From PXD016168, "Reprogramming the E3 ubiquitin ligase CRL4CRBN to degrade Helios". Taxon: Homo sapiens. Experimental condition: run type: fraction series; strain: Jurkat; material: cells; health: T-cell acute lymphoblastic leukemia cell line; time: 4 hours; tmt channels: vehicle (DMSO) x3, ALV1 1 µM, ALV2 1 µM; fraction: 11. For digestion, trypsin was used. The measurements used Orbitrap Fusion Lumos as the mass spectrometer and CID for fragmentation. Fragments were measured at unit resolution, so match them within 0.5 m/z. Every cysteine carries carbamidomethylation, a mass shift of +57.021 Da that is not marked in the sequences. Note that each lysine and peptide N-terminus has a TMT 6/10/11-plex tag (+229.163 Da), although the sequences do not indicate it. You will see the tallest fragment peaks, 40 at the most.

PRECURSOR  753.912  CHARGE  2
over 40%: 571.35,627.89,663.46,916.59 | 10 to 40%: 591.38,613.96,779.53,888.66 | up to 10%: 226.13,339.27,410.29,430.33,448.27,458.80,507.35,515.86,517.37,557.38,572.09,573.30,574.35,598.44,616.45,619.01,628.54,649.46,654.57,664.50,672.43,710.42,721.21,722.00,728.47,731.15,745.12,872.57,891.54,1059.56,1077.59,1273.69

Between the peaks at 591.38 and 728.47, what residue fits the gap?
A difference of 137.09 is observed; it matches histidine (H), residue mass 137.06.

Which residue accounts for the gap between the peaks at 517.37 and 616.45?
The separation is 99.08, consistent with valine (V) at residue mass 99.07.

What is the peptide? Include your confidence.
SLSVYHPQLAY
Probability: 99%

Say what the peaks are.
b2+ at 430.33, b6++ at 458.80, b3+ at 517.37, b8++ at 571.35, y5-NH3+ at 574.35, y5+ at 591.38, b4-H2O+ at 598.44, b4+ at 616.45, b9++ at 627.89, b10++ at 663.46, y6-H2O+ at 710.42, y6+ at 728.47, parent-H2O++ at 745.12, b5+ at 779.53, a6+ at 888.66, b6+ at 916.59, y9-H2O+ at 1059.56

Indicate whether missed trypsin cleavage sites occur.
The peptide contains none.

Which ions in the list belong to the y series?
y5 and y6.

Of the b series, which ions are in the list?
b2, b3, b4, b5, b6, b8, b9 and b10.

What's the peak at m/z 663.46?
m/z: 663.46 | Ion: b10++ | Description: the first 10 residues (SLSVYHPQLA), charge 2+